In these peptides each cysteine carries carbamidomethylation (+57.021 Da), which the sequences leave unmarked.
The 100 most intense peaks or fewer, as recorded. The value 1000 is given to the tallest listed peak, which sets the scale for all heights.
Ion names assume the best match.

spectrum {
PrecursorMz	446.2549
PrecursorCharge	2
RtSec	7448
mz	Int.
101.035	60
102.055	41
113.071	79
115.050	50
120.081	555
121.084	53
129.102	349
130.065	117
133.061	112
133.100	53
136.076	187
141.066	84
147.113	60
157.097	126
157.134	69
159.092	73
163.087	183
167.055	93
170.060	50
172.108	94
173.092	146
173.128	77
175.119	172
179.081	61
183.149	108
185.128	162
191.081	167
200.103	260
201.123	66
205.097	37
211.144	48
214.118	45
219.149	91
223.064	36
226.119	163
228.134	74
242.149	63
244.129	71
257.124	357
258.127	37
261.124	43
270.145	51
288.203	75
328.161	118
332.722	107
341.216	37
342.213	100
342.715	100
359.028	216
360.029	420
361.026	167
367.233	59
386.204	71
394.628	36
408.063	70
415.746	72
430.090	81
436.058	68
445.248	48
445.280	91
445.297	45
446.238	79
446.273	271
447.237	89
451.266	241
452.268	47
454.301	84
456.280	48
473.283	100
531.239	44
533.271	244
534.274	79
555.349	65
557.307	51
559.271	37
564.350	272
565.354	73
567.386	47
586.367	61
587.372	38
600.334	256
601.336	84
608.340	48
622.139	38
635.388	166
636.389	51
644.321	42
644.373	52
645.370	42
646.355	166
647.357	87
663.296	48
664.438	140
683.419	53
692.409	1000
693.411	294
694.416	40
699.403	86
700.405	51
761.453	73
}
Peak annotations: y1+ = 175.119, y2+ = 288.203, y3+ = 451.266, y4+ = 564.350, y5+ = 635.388, y6+ = 692.409, b1+ = 101.035, b2+ = 200.103, b3+ = 257.124, b4+ = 328.161, a2+ = 172.108, internal-VGA = 228.134, internal-GAI = 242.149, internal-VGAI = 341.216, Imm-Y = 136.076, b3+ 13C = 258.127, y3+ 13C = 452.268, y4+ 13C = 565.354, y5+ 13C = 636.389, y6+ 13C = 693.411, y6+ 13C2 = 694.416
Matches:
  [Carbamyl]-GVGAIYIR 99%
PTMs: carbamylation on the N-terminus | Chemical formula: C40H66N12O11 | Calculated mass: 890.4974 Da | Precursor error: -2.4 ppm | Explained intensity: 32% | Species: Homo sapiens | Measured neutral mass: 890.495 Da | Residues whose order the peaks leave open: none

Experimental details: The specimen is from Homo sapiens. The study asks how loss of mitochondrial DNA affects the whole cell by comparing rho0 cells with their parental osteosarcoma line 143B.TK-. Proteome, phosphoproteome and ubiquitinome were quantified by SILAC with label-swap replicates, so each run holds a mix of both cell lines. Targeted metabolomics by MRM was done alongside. Recorded for this sample: material: cells; strain: 143B.TK- and its rho0 derivative (mixed); method: SILAC labelling, Q Exactive; silac mix: rho0 cells versus parental 143B.TK- cells. The enzyme used for digestion was trypsin. These are HCD spectra.